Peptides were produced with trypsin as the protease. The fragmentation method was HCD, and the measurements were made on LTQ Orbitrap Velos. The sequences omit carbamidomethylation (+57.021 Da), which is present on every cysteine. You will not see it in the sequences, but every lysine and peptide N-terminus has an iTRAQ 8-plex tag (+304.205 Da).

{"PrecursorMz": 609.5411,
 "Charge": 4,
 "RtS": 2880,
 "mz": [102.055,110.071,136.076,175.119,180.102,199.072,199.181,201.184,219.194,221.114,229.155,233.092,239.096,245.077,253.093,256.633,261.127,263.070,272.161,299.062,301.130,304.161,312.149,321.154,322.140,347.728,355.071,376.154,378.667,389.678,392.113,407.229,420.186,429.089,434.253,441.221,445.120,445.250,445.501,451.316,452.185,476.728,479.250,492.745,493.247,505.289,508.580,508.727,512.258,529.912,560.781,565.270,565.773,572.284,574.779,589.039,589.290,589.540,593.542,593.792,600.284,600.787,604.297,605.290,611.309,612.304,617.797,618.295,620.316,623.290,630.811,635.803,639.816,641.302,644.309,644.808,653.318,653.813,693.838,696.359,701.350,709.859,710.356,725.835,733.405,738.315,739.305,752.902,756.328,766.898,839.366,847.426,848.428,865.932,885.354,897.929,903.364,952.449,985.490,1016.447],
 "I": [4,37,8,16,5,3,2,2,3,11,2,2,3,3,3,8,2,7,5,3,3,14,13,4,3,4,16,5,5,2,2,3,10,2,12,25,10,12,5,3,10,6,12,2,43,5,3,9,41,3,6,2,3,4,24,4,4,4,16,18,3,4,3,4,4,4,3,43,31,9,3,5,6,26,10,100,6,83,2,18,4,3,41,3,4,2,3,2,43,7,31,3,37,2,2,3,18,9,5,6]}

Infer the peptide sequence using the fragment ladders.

Precursor m/z 609.5411 at 4+ works out to 2434.135 Da neutral mass.

Starting from water plus a proton (19.018), the y series reads from the C-terminus:
y1 175.119: +156.101 = R
y2 304.161: +129.042 = E
y3 441.221: +137.060 = H
y4 512.258: +71.037 = A
y5 641.302: +129.044 = E
y6 756.328: +115.026 = D
y7 903.364: +147.036 = M(+15.99)
y8 1016.447: +113.083 = L/I
Beyond the last y ion, up to the whole peptide (MH+): 1418.70 = a gap (residues unknown)

Beginning at a proton (1.007), read the b ions from the N-terminus:
b1 434.253: +433.246 = E with the terminal +304.21
b2 505.289: +71.036 = A
b3 620.316: +115.027 = D
b4 733.405: +113.089 = L/I
b5 848.428: +115.023 = D
b6 985.490: +137.062 = H

The complement of y 1016.447 lies 434.21 from b 985.490: a gap (residues unknown)

These steps get as far as EADLDH[434.21 Da]LM(ox)DEAHER, leaving the gaps open. Any L could be I.

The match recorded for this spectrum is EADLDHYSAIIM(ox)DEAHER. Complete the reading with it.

- YSAI: calculated 434.217, observed 434.21
Total: 2434.138 Da calculated, 2434.135 Da from the precursor.

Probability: 99%
Explained peaks: {"102.055": "imm. E", "110.071": "imm. H", "136.076": "imm. Y", "175.119": "y1", "221.114": "y3^2", "245.077": "int DE", "253.093": "int DH", "256.633": "y4^2", "261.127": "int IM(ox)", "263.070": "int M(ox)D", "272.161": "int SAI", "301.130": "int HY", "304.161": "y2", "312.149": "y5-H2O^2", "321.154": "y5^2", "322.140": "int YSA", "376.154": "int IM(ox)D", "378.667": "y6^2", "392.113": "int M(ox)DE", "420.186": "y7-CH4SO^2", "434.253": "b1", "441.221": "y3", "445.250": "int AIIM(ox)", "452.185": "y7^2", "476.728": "y8-CH4SO^2", "493.247": "b6^2", "505.289": "b2", "508.727": "y8^2", "512.258": "y4", "529.912": "y13^3", "565.270": "y9^2", "565.773": "b7-H2O^2", "574.779": "b7^2", "593.542": "parent-CH4SO^4", "593.792": "parent-CH4SO^4 iso1", "600.787": "y10^2", "605.290": "parent-NH3^4", "612.304": "y11-CH4SO^2", "618.295": "b8^2", "620.316": "b3", "623.290": "y5-H2O", "641.302": "y5", "644.309": "y11^2", "644.808": "b9-H2O^2", "653.813": "b9^2", "693.838": "y12-CH4SO^2", "701.350": "b10-H2O^2", "710.356": "b10^2", "725.835": "y12^2", "733.405": "b4", "738.315": "y6-H2O", "739.305": "y6-NH3", "756.328": "y6", "766.898": "b11^2", "839.366": "y7-CH4SO", "848.428": "b5", "885.354": "y7-H2O", "897.929": "b13^2", "903.364": "y7", "952.449": "y8-CH4SO", "985.490": "b6", "1016.447": "y8"}